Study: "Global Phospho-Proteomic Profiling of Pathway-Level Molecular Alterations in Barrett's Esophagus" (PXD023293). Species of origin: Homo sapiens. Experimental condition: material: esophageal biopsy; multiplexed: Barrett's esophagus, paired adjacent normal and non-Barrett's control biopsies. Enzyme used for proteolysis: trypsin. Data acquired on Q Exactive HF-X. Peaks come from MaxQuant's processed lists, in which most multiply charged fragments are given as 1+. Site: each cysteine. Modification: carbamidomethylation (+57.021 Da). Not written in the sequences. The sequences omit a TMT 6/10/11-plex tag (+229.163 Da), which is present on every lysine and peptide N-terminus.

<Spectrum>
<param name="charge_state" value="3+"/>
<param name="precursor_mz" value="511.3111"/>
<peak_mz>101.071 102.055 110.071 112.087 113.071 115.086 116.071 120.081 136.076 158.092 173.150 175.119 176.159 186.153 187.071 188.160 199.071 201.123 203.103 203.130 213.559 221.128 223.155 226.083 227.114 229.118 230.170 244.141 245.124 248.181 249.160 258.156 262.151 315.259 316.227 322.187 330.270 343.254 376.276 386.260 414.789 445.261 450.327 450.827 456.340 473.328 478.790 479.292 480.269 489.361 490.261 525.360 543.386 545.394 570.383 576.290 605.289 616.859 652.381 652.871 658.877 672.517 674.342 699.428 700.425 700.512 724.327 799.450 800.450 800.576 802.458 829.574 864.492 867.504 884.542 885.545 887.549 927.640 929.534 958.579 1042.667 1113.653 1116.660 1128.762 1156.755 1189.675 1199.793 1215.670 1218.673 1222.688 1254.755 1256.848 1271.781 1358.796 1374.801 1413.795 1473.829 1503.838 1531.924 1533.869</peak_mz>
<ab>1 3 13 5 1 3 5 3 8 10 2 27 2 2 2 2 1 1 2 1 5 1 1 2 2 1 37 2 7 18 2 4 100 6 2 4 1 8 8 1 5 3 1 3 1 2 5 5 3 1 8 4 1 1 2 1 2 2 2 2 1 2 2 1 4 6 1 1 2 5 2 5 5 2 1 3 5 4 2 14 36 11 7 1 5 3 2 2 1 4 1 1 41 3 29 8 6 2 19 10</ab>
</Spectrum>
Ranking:
  IKQVDLDSR, probability 0.99
Calculated mass: 1530.9135 Da; Matched intensity: 47%; Species: Homo sapiens; Observed mass: 1530.911 Da; Order taken from the database: L6-D7
Fragment matches:
* 175.119 = y1 +R
* 262.151 = y2 +S
* 490.261 = y4 +LD
* 605.289 = y5 +D
* 1189.675 = y8 +KQV
* 343.254 = b1 +I
* 700.512 = b2 +K
* 414.789 = b3^2 +Q
* 927.640 = b4 +V
* 1042.667 = b5 +D
* 158.092 = y1-17
* 244.141 = y2-18
* 245.124 = y2-17
* 315.259 = a1
* 672.517 = a2
* 800.576 = a3
* 1531.924 = precursor
* 101.071 = Q immonium
* 112.087 = R-17 immonium
* 230.170 = intact tag